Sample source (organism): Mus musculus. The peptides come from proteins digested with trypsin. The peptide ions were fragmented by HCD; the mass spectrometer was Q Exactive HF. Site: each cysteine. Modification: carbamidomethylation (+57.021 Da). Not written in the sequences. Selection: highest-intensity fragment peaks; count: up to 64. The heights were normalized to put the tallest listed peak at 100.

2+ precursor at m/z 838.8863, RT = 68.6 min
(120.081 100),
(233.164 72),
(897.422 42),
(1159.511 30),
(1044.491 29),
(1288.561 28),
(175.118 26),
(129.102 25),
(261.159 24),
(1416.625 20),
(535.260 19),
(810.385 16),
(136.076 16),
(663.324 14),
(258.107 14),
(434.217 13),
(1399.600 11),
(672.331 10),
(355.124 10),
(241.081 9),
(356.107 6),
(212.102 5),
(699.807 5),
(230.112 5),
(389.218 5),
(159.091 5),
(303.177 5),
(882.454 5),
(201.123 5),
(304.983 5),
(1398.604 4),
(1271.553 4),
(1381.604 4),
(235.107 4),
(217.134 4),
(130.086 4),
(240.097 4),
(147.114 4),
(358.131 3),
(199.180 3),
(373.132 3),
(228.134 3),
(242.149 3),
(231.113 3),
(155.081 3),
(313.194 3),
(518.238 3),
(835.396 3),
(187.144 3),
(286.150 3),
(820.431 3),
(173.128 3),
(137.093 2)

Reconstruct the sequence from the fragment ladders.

The precursor at m/z 838.8863, charge 2+, has a neutral mass of 1675.758 Da.

The y-ion series, read from the C-terminus, with a start of 19.018 (water plus a proton):
y1 175.118: +156.100 = R
y2 303.177: +128.059 = Q
y3 434.217: +131.040 = M
y4 535.260: +101.043 = T
y5 663.324: +128.064 = Q
y6 810.385: +147.061 = F
y7 897.422: +87.037 = S
y8 1044.491: +147.069 = F
y9 1159.511: +115.020 = D
y10 1288.561: +129.050 = E
y11 1416.625: +128.064 = Q
Mass difference, last y ion to MH+: 260.14 = a gap that fits F + L/I (order open)

Starting from a proton (1.007), the b series reads from the N-terminus:
b2 261.159: +260.152 = a gap that fits F + L/I (order open)
b3 389.218: +128.059 = Q

Reading, N- to C-terminus: {260.152}QEDFSFQTMQR (unresolved stretches are given as masses).

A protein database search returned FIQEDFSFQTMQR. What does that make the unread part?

260.152 Da is FI, whose residues add up to 260.152.
Peptide mass: 1675.766 Da (calculated).

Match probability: 99%
Interpreted peaks: Imm-F at 120.081, y1 at 175.118, internal QT-H2O at 212.102, internal QT at 230.112, a2 at 233.164, internal FS at 235.107, internal QE-H2O at 240.097, internal IQ at 242.149, internal QE at 258.107, b2 at 261.159, y2-NH3 at 286.150, y2 at 303.177, internal QED-H2O at 355.124, internal QED at 373.132, b3 at 389.218, y3 at 434.217, y4-NH3 at 518.238, y4 at 535.260, y5 at 663.324, y11-H2O²⁺ at 699.807, y6 at 810.385, y7 at 897.422, y8 at 1044.491, y9 at 1159.511, y10 at 1288.561, y11-H2O at 1398.604, y11-NH3 at 1399.600, y11 at 1416.625